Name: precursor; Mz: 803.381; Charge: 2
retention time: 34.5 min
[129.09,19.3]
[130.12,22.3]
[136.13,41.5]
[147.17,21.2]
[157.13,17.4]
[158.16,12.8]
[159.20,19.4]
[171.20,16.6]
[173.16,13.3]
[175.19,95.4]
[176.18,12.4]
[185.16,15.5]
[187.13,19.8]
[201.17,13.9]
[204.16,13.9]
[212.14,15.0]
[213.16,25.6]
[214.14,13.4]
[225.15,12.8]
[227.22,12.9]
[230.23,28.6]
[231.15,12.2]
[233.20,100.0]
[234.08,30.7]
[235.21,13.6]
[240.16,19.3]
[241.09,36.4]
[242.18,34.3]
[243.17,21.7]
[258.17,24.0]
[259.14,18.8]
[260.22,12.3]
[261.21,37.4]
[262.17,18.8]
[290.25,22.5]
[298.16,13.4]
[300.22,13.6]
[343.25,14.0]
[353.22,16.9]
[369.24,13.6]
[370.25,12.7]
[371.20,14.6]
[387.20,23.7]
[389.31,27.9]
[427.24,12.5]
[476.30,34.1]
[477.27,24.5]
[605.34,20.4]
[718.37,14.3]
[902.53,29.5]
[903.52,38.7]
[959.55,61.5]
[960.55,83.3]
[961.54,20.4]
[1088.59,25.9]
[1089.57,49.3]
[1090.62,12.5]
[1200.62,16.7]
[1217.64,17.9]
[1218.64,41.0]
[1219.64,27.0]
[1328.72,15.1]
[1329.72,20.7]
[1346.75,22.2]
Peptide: FLQEEGPSLEWDR
Probability: 0.99
Chemical formula: C72H104N18O24 | Monoisotopic mass: 1604.7471 Da | Intensity explained: 35% | Cleavages seen: 10 of 12 | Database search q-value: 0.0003 | Source protein: UTP--glucose-1-phosphate uridylyltransferase (412069, A0A7M7GWK7) | Position in protein: 71-83 | Protein's organism: Apis mellifera | Neutral mass: 1604.747 Da | Stretches of unproven order: F1-L2, P7-S8
Identified fragments: 233.20 = a2, 175.19 = y1, 959.55 = y8, 261.21 = b2, 476.30 = y3, 902.53 = y7, 389.31 = b3, 1088.59 = y9, 290.25 = y2, 605.34 = y4, 159.20 = immonium W, 1217.64 = y10, 157.13 = y1-H2O, 1200.62 = y10-NH3, 371.20 = b3-H2O, 718.37 = y5

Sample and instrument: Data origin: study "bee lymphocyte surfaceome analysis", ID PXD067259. The specimen is from Apis mellifera. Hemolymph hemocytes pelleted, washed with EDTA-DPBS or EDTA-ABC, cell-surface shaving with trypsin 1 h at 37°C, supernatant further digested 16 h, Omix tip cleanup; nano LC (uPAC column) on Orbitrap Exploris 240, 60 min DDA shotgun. Conditions of this sample: material: hemocytes; extract: cell-surface tryptic shaving peptides. Cleavage enzyme: trypsin. Fragmentation was carried out by HCD, with Orbitrap Exploris 240 as the instrument. Low-resolution MS/MS; allow 0.5 m/z on fragment masses.